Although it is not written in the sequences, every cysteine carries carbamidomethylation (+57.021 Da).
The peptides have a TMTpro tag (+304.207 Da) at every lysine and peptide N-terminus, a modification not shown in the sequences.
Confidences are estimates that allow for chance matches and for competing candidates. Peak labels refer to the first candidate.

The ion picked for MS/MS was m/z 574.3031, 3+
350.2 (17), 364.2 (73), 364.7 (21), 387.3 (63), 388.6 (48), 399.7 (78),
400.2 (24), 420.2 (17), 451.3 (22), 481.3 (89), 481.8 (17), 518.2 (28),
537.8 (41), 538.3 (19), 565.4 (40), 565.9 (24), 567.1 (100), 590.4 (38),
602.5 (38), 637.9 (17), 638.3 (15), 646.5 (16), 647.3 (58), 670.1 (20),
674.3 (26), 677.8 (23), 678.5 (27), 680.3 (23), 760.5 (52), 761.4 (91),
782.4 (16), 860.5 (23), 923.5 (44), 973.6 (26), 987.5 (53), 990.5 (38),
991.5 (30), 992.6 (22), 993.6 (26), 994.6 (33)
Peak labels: 518.2 y(5) | 647.3 y(6) +E | 760.5 y(7) +L | 923.5 y(8) +Y | 994.6 y(9) +A | 420.2 b(1) +D | 590.4 b(3) +GL | 364.2 b(4)++ +H | 399.7 b(5)++ +A | 481.3 b(6)++ +Y | 537.8 b(7)++ +L | 602.5 b(8)++ +E | 637.9 b(9)++ +A
First choice: DGLHAYLEASNAR (confidence 99%)
Backbone bonds with an ion: 8 of 12 | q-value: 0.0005 | Protein match: Acetyltransferase (KY5_5381, A0A291QFA8) | Protein's organism: Streptomyces formicae

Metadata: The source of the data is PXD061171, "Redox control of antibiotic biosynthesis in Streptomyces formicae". Source species: Streptomyces formicae. Conditions of this sample: material: whole-cell biomass; medium: SFM agar; time: 5 days growth. The digesting enzyme was trypsin. Instrument: Orbitrap Eclipse (fragmentation by CID). The fragment scans are low resolution (about ±0.5 m/z).